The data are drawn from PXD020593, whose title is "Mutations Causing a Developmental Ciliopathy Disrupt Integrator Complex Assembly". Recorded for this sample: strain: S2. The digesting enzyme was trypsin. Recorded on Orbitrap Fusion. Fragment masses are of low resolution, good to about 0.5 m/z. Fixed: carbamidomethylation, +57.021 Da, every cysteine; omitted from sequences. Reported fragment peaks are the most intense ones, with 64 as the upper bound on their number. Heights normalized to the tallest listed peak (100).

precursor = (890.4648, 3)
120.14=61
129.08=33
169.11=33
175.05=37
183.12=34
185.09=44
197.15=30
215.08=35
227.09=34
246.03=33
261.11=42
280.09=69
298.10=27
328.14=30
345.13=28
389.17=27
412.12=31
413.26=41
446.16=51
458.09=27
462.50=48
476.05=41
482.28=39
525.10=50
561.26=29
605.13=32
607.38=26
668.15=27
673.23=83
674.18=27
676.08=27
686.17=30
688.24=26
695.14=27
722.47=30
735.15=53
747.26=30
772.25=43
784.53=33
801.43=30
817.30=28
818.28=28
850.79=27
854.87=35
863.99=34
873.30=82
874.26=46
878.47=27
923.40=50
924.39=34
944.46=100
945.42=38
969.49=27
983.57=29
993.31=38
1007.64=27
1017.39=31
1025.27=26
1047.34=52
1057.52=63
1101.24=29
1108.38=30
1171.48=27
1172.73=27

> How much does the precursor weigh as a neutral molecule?
It is 2668.373 Da, since (m/z − 1.00728) × 3 gives that value.

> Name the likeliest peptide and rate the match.
* LM[Oxidation]ATTFQNMFPSINLATVNIGTIR [0.95]

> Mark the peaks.
Imm-F = 120.14, y(1) = 175.05, b(2) = 261.11, y(3) = 389.17, y(4) = 446.16, y(6) = 673.23, y(6) 13C = 674.18, y(13)^2 = 686.17, y(14)^2 = 735.15, y(7) = 772.25, y(8) = 873.30, y(8) 13C = 874.26, b(8) = 923.40, b(8) 13C = 924.39, y(9) = 944.46, y(9) 13C = 945.42, y(10) = 1057.52, y(11) = 1171.48

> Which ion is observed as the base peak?
m/z 944.46, ion y(9), the last 9 residues (ATVNIGTIR), charge 1+.